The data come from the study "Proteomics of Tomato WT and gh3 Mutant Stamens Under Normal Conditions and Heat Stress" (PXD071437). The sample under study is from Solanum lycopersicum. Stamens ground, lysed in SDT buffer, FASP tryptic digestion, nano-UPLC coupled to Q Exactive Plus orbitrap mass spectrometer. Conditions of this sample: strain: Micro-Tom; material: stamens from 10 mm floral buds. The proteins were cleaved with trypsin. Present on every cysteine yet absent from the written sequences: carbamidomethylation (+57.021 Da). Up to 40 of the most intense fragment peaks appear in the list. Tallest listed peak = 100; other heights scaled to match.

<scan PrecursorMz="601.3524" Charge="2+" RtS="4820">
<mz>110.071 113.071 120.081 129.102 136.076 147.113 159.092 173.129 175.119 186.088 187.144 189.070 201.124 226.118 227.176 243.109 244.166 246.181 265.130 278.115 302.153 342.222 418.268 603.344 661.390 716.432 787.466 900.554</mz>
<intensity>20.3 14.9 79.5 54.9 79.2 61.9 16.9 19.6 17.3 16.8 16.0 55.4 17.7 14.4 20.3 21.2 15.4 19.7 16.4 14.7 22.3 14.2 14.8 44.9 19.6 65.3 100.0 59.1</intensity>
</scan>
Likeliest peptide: GMLLALANTGIK - 0.99
Modified residues: none | Elemental formula: C53H96N14O15S | Explained intensity: 55% | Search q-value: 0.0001 | Residues the ladder does not order: G1-M2, A7-N8, T9-I11
Peak labels:
129.102  y1-18
147.113  y1
186.088  int. AN
189.070  b2
227.176  int. LL
302.153  b3
418.268  y4
603.344  y6
716.432  y7
787.466  y8
900.554  y9